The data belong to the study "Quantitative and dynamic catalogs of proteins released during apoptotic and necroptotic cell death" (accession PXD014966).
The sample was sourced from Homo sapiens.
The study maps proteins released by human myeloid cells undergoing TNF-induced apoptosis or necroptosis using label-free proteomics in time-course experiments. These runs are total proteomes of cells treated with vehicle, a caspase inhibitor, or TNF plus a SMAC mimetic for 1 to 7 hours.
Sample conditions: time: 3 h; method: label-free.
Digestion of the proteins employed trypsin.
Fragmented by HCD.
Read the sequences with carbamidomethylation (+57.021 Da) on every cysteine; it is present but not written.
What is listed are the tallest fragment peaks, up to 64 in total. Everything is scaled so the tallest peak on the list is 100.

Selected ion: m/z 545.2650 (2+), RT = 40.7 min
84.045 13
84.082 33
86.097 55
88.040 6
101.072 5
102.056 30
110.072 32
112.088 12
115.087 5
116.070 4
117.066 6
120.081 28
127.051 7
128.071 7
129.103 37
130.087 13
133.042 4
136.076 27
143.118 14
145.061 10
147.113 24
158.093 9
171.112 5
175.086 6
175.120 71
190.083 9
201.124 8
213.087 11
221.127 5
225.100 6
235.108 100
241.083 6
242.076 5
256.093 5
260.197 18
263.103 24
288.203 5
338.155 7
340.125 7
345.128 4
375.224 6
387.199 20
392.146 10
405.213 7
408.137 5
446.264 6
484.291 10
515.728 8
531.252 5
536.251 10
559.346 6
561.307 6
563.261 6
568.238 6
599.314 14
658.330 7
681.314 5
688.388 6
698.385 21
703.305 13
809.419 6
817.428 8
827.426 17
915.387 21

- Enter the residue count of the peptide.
  The peptide has 9 residues.

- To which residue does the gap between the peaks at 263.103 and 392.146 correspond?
  Observed 129.043, residue mass 129.043, matched to glutamate (E).

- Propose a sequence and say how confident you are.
  DFEVDSHIK
Reliability: very strong

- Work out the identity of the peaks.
  imm. E-H2O (84.045) | imm. K-NH3 (84.082) | imm. L/I (86.097) | a1 (88.040) | imm. E (102.056) | imm. H (110.072) | imm. F (120.081) | y1-H2O (129.103) | y1-NH3 (130.087) | y1 (147.113) | SH internal (225.100) | a2 (235.108) | y2 (260.197) | b2 (263.103) | DSH internal (340.125) | b3 (392.146) | y7-H2O²⁺ (405.213) | y4 (484.291) | y5 (599.314) | y6 (698.385) | y7-H2O (809.419) | y7 (827.426)
Looks chimeric with: GSEEELADIK (2+, m/z 545.77): b2 (145.061) | y3 (375.224) | y4 (446.264) | y5 (559.346) | y6 (688.388) | y7 (817.428)